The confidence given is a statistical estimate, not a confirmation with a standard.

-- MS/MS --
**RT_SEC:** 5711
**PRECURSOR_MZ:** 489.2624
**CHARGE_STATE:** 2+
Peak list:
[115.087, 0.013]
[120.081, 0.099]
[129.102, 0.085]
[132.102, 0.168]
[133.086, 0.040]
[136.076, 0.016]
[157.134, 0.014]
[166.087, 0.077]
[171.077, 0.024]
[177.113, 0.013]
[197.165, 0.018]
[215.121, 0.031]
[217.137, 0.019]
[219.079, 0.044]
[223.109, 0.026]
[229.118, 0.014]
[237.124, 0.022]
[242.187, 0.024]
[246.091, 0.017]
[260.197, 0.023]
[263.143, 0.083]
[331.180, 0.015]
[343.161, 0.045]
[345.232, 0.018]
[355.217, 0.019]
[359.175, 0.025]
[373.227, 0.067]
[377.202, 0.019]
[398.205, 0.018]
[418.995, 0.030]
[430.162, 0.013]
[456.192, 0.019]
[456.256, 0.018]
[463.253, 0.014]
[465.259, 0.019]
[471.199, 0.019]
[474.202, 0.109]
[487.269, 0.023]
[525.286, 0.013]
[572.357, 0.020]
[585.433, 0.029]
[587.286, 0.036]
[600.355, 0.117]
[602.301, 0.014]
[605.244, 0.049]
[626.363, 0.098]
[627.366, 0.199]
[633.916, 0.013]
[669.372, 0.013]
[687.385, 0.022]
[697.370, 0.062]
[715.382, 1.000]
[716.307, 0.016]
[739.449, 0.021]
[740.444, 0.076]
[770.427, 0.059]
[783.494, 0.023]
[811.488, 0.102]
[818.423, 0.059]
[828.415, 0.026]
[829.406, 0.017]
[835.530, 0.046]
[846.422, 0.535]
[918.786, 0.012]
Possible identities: {"KLMGGLDML": "confident"}
Chemical formula: C42H76N10O12S2 | Intensity explained: 59% | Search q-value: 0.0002 | From protein: 11-beta-hydroxysteroid dehydrogenase 1 (HSD11B1, P28845) | Organism: Homo sapiens | Observed mass: 976.510 Da
Fragment annotation: y1 at 132.102 | internal LD at 229.118 | b2 at 242.187 | internal MGG at 246.091 | y2 at 263.143 | internal GGLD at 343.161 | a3 at 345.232 | b3-H2O at 355.217 | internal LMGG at 359.175 | b3 at 373.227 | b5 at 487.269 | a6 at 572.357 | y6-H2O at 587.286 | b6 at 600.355 | a7 at 687.385 | b7-H2O at 697.370 | b7 at 715.382 | a8 at 818.423 | b8-H2O at 828.415 | b8 at 846.422

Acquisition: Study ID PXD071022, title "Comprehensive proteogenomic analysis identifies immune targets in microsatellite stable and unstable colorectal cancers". Organism: Homo sapiens. Sample conditions: material: primary tumor tissue (colon); clinical group: gastrointestinal stromal tumor; extract: HLA class I peptides (W6/32 immunoprecipitation). Measurement was carried out with no protease digestion. The peptides were measured on Orbitrap Ascend.